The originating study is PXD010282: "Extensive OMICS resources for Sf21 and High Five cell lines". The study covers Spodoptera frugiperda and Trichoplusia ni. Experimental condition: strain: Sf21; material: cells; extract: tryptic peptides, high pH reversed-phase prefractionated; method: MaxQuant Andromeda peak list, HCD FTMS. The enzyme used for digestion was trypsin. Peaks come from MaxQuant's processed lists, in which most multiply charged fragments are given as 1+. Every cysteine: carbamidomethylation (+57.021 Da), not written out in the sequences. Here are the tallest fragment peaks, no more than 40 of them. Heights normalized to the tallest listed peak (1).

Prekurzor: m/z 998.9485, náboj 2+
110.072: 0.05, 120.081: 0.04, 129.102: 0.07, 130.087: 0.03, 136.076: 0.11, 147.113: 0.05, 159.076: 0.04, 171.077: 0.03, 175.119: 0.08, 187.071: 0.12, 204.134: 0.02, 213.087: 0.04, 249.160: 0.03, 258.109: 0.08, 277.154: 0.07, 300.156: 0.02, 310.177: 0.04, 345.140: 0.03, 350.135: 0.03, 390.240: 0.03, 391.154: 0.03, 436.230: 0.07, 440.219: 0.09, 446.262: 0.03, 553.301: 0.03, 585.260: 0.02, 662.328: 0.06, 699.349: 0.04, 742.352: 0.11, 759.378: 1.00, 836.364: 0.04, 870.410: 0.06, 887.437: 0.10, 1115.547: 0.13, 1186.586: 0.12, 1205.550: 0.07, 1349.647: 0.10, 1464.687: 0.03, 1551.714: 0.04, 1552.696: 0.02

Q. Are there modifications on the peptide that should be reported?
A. No reportable modification.

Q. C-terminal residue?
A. It is arginine (R).

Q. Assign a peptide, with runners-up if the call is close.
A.
- GEASTSDYADLQPPENFR - confident, 99%

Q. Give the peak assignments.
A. imm. F at 120.081, imm. Y at 136.076, a2 at 159.076, y1 at 175.119, b2 at 187.071, b3 at 258.109, int(ADL) at 300.156, b4 at 345.140, int(DYA) at 350.135, y3 at 436.230, y5 at 662.328, y6-17 at 742.352, y6 at 759.378, y7 at 887.437, y9 at 1115.547, y10 at 1186.586, y11 at 1349.647, y12 at 1464.687, y13 at 1551.714

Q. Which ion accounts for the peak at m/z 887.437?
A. At m/z 887.437: y7, corresponding to the last 7 residues (QPPENFR), charge 1+.

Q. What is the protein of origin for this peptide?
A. NFX1-type zinc finger-containing protein 1 isoform X1 (LOC118268862, A0A9R0EJV6, Spodoptera frugiperda), residues 301 to 318.

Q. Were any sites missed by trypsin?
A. The peptide contains none.